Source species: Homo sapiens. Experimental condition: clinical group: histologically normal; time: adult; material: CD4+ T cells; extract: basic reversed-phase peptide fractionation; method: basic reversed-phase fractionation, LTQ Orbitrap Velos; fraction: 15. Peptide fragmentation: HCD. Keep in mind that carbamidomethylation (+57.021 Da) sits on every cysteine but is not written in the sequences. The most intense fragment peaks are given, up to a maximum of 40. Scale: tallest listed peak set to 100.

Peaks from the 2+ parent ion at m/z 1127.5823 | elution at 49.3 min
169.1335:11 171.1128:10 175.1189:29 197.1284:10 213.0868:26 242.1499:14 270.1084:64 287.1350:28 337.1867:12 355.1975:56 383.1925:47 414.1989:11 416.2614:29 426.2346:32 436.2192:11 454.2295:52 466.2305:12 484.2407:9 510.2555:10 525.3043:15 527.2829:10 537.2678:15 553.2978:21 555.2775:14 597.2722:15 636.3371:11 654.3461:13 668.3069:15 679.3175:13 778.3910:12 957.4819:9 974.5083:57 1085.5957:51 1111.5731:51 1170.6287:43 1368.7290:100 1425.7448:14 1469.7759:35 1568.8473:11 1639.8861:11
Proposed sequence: MTPDGLAVTPTPVPVVGSQMTR
Estimated confidence: fairly confident, 90%
Close rivals: nothing close
PTMs: none | Error: +0.1 ppm | Share of listed intensity explained: 55% | Backbone bonds with an ion: 10 of 21 | Protein's organism: Homo sapiens | Measured neutral mass: 2253.150 Da | Order not fixed by the main ion series: M1-L6, P12-V13, P14-V15, G17-T21
Fragment annotation: y(13) = 1368.7290, int(PDG) = 270.1084, y(9) = 974.5083, int(PDGLA) = 454.2295, int(PDGL) = 383.1925, y(11) = 1170.6287, y(14) = 1469.7759, y(1) = 175.1189, int(PDGLAV) = 553.2978, b(7)-H2O = 668.3069, b(6)-H2O = 597.2722, int(GLA) = 242.1499, y(6) = 679.3175, y(7) = 778.3910, y(15) = 1568.8473, y(16) = 1639.8861, y(12)²⁺ = 636.3371, y(9)-NH3 = 957.4819